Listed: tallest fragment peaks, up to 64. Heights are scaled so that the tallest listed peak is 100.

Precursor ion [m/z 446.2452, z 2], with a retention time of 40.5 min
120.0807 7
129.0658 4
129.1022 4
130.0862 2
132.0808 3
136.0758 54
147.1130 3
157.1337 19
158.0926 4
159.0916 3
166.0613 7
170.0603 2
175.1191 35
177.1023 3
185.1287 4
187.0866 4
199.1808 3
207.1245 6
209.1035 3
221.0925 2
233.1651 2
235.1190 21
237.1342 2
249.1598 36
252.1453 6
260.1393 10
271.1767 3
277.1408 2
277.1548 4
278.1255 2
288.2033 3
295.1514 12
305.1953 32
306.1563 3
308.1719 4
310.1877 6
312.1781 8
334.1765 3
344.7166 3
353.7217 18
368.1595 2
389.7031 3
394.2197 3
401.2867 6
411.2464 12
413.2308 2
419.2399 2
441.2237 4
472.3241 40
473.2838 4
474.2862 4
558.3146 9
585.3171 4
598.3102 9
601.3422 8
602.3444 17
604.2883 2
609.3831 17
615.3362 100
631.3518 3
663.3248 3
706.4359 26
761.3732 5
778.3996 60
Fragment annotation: Imm-F at 120.0807; Imm-Y at 136.0758; y1-NH3 at 158.0926; y1 at 175.1191; internal YG at 221.0925; internal VH at 237.1342; a2 at 249.1598; b2 at 277.1548; y2-NH3 at 295.1514; y5++ at 308.1719; y2 at 312.1781; b3 at 334.1765; internal YGF at 368.1595; y6++ at 389.7031; y3-NH3 at 394.2197; y3 at 411.2464; internal GFVH at 441.2237; y4 at 558.3146; y5-NH3 at 598.3102; y5 at 615.3362; y6-NH3 at 761.3732; y6 at 778.3996
First choice: IYGFVHR
P(correct): 99%
Next best: none close
Modified residues: none
Chemical formula: C43H62N12O9
Explained intensity: 54%
Bond coverage: 6 of 6
Protein: Galactoside-binding soluble lectin 13 (LGALS13, Q9UHV8)
Location: 109-115
Neutral mass: 890.476 Da
Residues the ladder does not order: none

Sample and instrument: The biological source of the sample is Homo sapiens. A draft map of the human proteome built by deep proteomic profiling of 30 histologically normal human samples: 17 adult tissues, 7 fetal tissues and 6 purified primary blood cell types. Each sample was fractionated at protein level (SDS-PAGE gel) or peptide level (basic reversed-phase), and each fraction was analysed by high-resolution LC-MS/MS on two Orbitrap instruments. The sample: clinical group: histologically normal; time: fetal; material: placenta; extract: basic reversed-phase peptide fractionation; method: basic reversed-phase fractionation, LTQ Orbitrap Elite; fraction: 01. Protease for the digest: trypsin. Spectra were acquired by HCD fragmentation.